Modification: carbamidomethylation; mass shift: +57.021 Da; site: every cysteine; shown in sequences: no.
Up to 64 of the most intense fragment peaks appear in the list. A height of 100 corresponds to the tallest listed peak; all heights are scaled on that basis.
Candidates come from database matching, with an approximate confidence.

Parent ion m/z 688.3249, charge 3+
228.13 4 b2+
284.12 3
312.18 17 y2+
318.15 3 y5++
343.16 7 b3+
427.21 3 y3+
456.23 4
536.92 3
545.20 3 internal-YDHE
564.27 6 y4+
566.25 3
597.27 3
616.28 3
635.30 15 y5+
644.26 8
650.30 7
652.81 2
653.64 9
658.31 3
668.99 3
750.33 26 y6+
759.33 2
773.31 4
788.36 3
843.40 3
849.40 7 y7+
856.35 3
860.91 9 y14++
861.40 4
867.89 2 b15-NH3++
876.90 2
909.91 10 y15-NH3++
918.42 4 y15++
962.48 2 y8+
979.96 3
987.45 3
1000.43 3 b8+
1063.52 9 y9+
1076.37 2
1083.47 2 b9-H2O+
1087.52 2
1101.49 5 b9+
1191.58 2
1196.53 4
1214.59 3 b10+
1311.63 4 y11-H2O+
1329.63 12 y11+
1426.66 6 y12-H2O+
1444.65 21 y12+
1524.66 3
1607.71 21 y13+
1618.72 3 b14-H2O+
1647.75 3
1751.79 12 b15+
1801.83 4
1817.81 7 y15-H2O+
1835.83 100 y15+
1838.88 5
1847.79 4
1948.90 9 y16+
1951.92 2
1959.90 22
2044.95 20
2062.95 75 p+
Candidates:
  NIDLYDHETIVDAHDHR - high
Modified residues: none
Chemical formula: C88H131N27O31
Precursor mass error: +1.2 ppm
Intensity explained: 73%
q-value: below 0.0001
Observed mass: 2061.953 Da

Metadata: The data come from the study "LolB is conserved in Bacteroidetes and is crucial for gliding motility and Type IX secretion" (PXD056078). The sample is from Flavobacterium johnsoniae. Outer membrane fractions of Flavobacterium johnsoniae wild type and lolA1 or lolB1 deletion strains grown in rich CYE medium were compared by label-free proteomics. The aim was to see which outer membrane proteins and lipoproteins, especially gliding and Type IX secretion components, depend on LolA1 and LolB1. The protease used was trypsin. Instrument: timsTOF Pro.